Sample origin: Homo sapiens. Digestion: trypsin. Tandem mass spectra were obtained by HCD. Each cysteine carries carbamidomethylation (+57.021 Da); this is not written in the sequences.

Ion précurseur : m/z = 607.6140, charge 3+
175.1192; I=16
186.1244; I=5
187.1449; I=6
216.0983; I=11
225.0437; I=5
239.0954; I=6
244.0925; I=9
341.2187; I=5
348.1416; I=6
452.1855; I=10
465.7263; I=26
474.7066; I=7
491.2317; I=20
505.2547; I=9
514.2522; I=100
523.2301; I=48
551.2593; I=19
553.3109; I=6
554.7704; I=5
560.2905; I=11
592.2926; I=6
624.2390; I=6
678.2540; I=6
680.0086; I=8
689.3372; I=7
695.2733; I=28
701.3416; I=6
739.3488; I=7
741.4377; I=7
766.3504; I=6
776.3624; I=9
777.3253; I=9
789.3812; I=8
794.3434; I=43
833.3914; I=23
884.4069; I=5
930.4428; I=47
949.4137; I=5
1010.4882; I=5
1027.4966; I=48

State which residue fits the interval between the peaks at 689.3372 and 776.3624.
The residue mass of serine (S) is 87.0320, which matches the gap of 87.0252.

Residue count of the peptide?
Peptide length = 17 residues.

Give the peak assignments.
| m/z | ion |
|---|---|
| 175.1192 | y1 |
| 560.2905 | y4 |
| 689.3372 | y5 |
| 776.3624 | y6 |
| 833.3914 | y7 |
| 930.4428 | y8 |
| 465.7263 | y8^2 |
| 1027.4966 | y9 |
| 514.2522 | y9^2 |
| 624.2390 | b6 |
| 695.2733 | b7 |
| 348.1416 | b7^2 |
| 794.3434 | b8 |
| 678.2540 | b7-17 |
| 766.3504 | a8 |

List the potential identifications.
#1 (+42.01)-NESGGHAVPPGSETHFR (0.98)

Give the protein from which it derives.
BolA-like protein 1 (BOLA1, Q9Y3E2), residues 53 to 69.

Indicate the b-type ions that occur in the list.
b6, b7 and b8.